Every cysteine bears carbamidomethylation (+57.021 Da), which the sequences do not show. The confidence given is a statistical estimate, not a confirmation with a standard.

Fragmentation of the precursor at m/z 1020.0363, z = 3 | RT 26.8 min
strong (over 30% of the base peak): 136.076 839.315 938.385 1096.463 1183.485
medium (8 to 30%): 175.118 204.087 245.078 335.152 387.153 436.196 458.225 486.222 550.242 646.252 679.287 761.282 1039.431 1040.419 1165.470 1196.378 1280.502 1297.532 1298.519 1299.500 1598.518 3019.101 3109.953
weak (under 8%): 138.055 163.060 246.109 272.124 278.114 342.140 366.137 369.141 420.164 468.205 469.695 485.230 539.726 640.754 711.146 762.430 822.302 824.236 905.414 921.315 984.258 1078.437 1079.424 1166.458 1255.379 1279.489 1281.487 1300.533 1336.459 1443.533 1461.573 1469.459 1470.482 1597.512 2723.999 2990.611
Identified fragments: 136.076 is imm(Y); 175.118 is y(1); 245.078 is internal DE; 246.109 is internal SGT; 272.124 is internal DGV; 278.114 is internal YN; 335.152 is y(2); 369.141 is b(4)-H2O; 387.153 is b(4); 420.164 is y(6)(2+); 436.196 is y(3); 458.225 is a(5); 468.205 is b(5)-H2O; 469.695 is y(7)(2+); 486.222 is b(5); 539.726 is y(9)-H2O(2+); 550.242 is y(4); 640.754 is y(11)-NH3(2+); 646.252 is b(6); 679.287 is y(5); 761.282 is b(7); 822.302 is y(6)-NH3; 839.315 is y(6); 921.315 is b(8); 938.385 is y(7); 1039.431 is y(8); 1078.437 is y(9)-H2O; 1079.424 is y(9)-NH3; 1096.463 is y(9); 1165.470 is y(10)-H2O; 1166.458 is y(10)-NH3; 1183.485 is y(10); 1196.378 is b(10); 1280.502 is y(11)-NH3; 1297.532 is y(11); 1336.459 is y(22)(2+); 1469.459 is b(13); 1598.518 is b(14)
Proposed sequence: VN[+0.9840]DGVCDCCDGTDEYNSGTVCENTCR
Confidence in the match: highly likely, 95%
PTMs: deamidation on N2 | Chemical formula: C114H176N36O53S5 | Precursor error: +2.7 ppm | Explained intensity: 77% | From protein: Glucosidase 2 subunit beta (Prkcsh, O08795) | Location: 92-117 | Order not shown by the fragments: V1-G4, C9-D10, G11-D13

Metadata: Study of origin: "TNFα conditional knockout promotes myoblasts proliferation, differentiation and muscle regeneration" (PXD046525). The sample is from Mus musculus. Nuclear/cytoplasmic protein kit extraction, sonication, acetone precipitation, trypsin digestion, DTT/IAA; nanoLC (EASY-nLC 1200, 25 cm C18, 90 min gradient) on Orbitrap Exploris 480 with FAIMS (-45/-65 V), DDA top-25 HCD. Digestion protease: trypsin. Instrument and fragmentation method: Orbitrap Exploris 480, HCD.